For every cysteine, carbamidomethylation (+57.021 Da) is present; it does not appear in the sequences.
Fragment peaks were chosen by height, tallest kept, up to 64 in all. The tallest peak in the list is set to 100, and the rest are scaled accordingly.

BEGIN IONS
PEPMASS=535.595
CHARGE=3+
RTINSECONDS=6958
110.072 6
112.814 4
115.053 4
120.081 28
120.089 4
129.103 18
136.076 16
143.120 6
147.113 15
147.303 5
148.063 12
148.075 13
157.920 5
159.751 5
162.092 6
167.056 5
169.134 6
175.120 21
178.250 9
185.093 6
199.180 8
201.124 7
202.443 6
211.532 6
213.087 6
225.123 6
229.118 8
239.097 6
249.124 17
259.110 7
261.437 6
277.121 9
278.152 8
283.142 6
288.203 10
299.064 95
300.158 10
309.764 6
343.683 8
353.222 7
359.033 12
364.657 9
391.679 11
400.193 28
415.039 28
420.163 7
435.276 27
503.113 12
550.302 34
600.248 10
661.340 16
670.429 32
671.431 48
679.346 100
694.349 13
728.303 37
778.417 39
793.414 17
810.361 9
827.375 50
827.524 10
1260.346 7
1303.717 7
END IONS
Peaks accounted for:
  175.120 y1
  288.203 y2
  435.276 y3
  550.302 y4
  679.346 y5
  778.417 y6
  600.248 b5
  728.303 b6
  364.657 b6(2+)
  827.375 b7
  661.340 y5-18
  110.072 Imm-H
  120.081 Imm-F
Ranking:
* FGEHEQVVEDFLR (very high, 99%)
Theoretical neutral mass: 1603.7631 Da
Bond coverage: 8 of 12
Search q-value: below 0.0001
Protein's organism: Caenorhabditis elegans
Precursor neutral mass: 1603.763 Da

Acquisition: The sample derives from Caenorhabditis elegans. About 1,500 worms per replicate were lysed with SDS/guanidinium buffer, sonicated with glass beads, reduced, alkylated and digested by SP3. Label-free DDA HCD nanoLC-MS/MS used a 2 h gradient on a 50 cm C18 column with an Orbitrap Fusion Lumos. Experimental condition: material: whole body; genotype: wild type; treatment: Pseudomonas lurida MYb11; time: 12 h post L4 (young adult); medium: peptone-free medium plates. The protease used was trypsin. Data were collected with HCD fragmentation on Orbitrap Fusion Lumos.